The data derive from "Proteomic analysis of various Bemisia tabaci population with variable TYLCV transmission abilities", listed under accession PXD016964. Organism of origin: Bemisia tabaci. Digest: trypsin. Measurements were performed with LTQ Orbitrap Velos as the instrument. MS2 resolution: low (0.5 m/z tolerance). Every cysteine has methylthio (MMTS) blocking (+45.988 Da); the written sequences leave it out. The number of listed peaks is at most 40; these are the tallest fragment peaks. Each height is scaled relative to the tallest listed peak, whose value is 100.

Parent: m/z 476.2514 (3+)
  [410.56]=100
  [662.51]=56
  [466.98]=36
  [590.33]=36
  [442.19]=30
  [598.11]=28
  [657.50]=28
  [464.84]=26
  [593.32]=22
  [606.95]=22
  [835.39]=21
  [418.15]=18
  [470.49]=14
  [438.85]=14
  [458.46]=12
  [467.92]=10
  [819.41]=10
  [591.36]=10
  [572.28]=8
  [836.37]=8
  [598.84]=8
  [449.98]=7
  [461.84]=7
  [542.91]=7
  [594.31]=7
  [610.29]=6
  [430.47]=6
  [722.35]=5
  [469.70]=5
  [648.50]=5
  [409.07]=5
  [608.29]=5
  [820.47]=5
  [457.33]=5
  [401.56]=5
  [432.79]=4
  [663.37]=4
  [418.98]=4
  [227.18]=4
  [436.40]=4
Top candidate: LTQKHPEYTGPR (99%)
Mods: none
Theoretical neutral mass: 1425.7365 Da
Precursor mass error: -2.9 ppm
Explained intensity: 42%
Bonds covered: 6 of 11
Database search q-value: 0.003
Labelled peaks: 410.56 [y7²⁺], 590.33 [b5-H2O], 657.50 [y11²⁺], 593.32 [y5], 606.95 [y10²⁺], 438.85 [y11³⁺], 819.41 [y7], 542.91 [y9²⁺], 594.31 [y5 13C], 722.35 [y6], 608.29 [b5], 820.47 [y7 13C]